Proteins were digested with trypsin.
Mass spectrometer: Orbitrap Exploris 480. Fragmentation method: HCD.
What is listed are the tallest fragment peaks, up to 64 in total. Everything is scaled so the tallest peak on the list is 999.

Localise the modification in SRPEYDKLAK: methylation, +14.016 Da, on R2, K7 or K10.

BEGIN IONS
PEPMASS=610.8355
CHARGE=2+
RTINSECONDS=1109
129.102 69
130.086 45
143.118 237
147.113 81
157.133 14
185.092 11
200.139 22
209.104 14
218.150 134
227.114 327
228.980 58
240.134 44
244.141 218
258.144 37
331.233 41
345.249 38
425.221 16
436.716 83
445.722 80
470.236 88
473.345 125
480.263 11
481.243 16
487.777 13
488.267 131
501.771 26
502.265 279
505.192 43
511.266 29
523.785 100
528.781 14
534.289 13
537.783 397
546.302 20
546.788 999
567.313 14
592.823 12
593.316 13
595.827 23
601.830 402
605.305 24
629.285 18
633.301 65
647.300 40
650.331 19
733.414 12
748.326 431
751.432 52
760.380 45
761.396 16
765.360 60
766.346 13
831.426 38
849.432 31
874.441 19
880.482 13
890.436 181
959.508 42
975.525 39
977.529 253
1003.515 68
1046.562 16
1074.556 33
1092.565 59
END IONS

A modification at K7 accounts for b8(2+) at 502.265, b9(2+) at 537.783 and b7 at 890.436, whereas one at K10 does not. Supporting ion data: b2 at 244.141, b6 at 748.326 and y8 at 977.529. Fit: K7, not R2. K7 is the site: SRPEYDK(me)LAK.

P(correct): 90%
Interpreted peaks: [(147.113, "y1 +K"), (218.150, "y2 +A"), (331.233, "y3 +L"), (473.345, "y4 +K(me)"), (751.432, "y6 +YD"), (880.482, "y7 +E"), (977.529, "y8 +P"), (244.141, "b2 +SR"), (470.236, "b4 +PE"), (633.301, "b5 +Y"), (748.326, "b6 +D"), (890.436, "b7 +K(me)"), (445.722, "b7(2+)"), (1003.515, "b8 +L"), (502.265, "b8(2+)"), (1074.556, "b9 +A"), (537.783, "b9(2+)"), (129.102, "y1-18"), (130.086, "y1-17"), (200.139, "y2-18"), (480.263, "y8-18(2+)"), (227.114, "b2-17"), (436.716, "b7-18(2+)"), (528.781, "b9-18(2+)"), (605.305, "a5"), (975.525, "a8"), (1046.562, "a9"), (601.830, "precursor-18(2+)"), (258.144, "internal-DK(me)"), (505.192, "internal-PEYD"), (534.289, "internal-YDK(me)L"), (647.300, "internal-PEYDK(me)")]